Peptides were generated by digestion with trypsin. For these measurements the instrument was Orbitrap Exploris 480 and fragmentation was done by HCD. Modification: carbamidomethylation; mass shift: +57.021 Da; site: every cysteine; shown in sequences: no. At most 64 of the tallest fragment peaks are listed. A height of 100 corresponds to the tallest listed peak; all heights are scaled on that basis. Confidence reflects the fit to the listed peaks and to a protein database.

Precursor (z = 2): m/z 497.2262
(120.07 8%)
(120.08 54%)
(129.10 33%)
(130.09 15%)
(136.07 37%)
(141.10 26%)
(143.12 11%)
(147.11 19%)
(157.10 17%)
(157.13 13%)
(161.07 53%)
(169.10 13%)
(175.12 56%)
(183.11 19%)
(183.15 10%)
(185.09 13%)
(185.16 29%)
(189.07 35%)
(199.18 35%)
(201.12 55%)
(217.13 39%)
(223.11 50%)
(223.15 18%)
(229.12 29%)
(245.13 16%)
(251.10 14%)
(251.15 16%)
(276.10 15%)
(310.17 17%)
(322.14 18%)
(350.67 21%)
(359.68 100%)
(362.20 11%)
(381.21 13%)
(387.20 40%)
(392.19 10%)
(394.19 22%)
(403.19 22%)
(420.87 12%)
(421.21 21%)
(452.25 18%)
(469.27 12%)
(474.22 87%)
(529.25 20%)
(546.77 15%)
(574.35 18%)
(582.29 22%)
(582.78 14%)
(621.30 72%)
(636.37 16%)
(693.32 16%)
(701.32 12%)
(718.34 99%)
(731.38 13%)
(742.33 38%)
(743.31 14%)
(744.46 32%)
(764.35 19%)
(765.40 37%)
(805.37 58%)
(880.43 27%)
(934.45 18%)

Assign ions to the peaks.
120.08 imm. F; 157.10 int SP-CO; 161.07 a2+; 175.12 y1+; 185.09 int SP; 189.07 b2+; 217.13 int PF-CO; 245.13 int PF; 276.10 b3+; 350.67 y6-H2O++; 359.68 y6++; 387.20 y3+; 394.19 y7-H2O++; 403.19 y7++; 474.22 y4+; 621.30 y5+; 701.32 y6-NH3+; 718.34 y6+; 805.37 y7+

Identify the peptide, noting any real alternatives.
GMSPFSPDR (confidence 99%)
Likely interfering peptide: SYAVIVTGGK, 2+, precursor 497.78. Ions: 147.11 y1+; 251.10 b2+; 322.14 b3+; 362.20 y4+; 574.35 y6+; 744.46 y8+